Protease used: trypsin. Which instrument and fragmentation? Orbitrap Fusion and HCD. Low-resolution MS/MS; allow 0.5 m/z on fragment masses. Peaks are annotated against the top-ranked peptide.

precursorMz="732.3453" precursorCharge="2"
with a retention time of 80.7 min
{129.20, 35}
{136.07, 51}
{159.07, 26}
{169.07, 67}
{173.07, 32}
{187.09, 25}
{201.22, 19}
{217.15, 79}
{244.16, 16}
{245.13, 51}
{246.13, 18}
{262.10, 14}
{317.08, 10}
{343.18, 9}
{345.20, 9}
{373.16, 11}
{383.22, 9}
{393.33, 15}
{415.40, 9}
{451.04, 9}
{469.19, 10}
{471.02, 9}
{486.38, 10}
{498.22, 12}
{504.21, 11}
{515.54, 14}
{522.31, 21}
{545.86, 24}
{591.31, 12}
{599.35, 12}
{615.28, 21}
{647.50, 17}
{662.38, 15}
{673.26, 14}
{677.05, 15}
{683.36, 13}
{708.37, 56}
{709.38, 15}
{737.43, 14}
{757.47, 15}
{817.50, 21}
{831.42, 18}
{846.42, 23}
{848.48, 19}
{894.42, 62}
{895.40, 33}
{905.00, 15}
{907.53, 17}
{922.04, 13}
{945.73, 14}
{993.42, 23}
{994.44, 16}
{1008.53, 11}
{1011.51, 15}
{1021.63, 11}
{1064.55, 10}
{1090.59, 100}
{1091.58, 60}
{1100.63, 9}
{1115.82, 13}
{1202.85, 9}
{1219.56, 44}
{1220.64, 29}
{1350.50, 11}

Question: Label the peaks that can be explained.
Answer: y(2) at 262.10, y(3) at 393.33, y(4) at 522.31, y(5) at 708.37, y(6) at 894.42, y(7) at 993.42, y(8) at 1090.59, y(8)++ at 545.86, y(9) at 1219.56, y(10) at 1350.50, b(2) at 245.13, y(2)-H2O at 244.16, y(4)-H2O at 504.21, a(2) at 217.15, imm(W) at 159.07, y(5) iso1 at 709.38, y(6) iso1 at 895.40, y(7) iso1 at 994.44, y(8) iso1 at 1091.58, y(9) iso1 at 1220.64

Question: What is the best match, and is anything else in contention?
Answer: LMEPVWWEMSR [0.99]

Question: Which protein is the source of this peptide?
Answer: Protein NYNRIN (Nynrin, Q5DTZ0), residues 1711 to 1721.

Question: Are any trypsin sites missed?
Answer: Missed sites: 0.

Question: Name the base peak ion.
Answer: mz=1090.59; ion=y(8); description=the last 8 residues (PVWWEMSR), charge 1+